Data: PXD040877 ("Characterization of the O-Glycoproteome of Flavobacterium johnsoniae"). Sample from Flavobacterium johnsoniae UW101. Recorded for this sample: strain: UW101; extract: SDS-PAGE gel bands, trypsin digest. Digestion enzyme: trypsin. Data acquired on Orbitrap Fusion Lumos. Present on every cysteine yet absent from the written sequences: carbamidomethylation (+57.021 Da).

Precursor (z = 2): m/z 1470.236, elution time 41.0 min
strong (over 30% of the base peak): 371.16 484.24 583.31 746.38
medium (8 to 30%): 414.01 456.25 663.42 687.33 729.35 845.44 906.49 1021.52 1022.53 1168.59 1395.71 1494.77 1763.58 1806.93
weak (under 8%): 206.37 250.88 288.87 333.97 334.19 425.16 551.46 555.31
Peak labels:
- 906.49: y8
- 1021.52: y9
- 1168.59: y10
- 1395.71: y12
- 1806.93: y16
- 371.16: b3
- 484.24: b4
- 583.31: b5
- 746.38: b6
- 845.44: b7
- 729.35: b6-NH3
- 456.25: a4
- 555.31: a5
- 1022.53: y9 isotope
Call: [Delta:H(2)C(2)]-TDQLVYVSSNPSQVNIFDSNTESLKK
Confidence in the match: 40%